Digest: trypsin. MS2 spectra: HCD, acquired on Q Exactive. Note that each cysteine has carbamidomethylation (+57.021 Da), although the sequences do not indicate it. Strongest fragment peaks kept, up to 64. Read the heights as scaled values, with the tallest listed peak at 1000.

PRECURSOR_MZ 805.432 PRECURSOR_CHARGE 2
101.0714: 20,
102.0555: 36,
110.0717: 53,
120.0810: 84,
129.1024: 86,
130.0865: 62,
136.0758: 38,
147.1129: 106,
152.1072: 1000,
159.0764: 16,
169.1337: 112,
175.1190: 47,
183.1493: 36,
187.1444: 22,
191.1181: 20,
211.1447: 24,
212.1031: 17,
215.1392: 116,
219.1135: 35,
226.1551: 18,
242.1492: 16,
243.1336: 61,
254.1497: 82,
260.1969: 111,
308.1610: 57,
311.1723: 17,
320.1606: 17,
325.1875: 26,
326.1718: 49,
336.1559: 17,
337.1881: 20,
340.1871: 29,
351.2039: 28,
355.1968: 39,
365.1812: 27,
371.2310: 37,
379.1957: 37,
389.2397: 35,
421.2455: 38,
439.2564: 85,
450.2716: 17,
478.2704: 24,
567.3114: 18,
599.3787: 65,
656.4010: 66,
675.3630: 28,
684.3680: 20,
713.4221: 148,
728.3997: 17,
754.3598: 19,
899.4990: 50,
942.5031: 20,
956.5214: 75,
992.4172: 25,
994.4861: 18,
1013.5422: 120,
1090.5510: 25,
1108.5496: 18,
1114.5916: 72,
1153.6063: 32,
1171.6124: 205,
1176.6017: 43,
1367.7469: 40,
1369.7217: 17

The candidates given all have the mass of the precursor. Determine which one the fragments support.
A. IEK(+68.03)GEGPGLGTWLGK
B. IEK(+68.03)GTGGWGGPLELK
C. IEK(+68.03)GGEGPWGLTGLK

B
b and y ions matched in the spectrum: 7 for A, 16 for B and 8 for C.

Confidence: secure
Annotation:
1171.6124	y12
713.4221	y7
1013.5422	y10
215.1392	a2
260.1969	y2
147.1129	y1
129.1024	y1-H2O
439.2564	b3
254.1497	int K(+68.03)G
956.5214	y9
1114.5916	y11
656.4010	y6
599.3787	y5
130.0865	y1-NH3
243.1336	b2
308.1610	int EK(+68.03)-H2O
899.4990	y8
326.1718	int EK(+68.03)
1367.7469	y13
355.1968	int K(+68.03)GT
421.2455	b3-H2O
371.2310	y3-H2O
183.1493	int PL-CO
102.0555	imm(E)
389.2397	y3
1153.6063	y12-H2O
340.1871	int PLE
675.3630	y13-H2O 2+
325.1875	int GGPL
211.1447	int PL
478.2704	b4-H2O
684.3680	y13 2+
337.1881	int K(+68.03)GT-H2O
1108.5496	b11
226.1551	int K(+68.03)G-CO
212.1031	int GGP
159.0764	int GT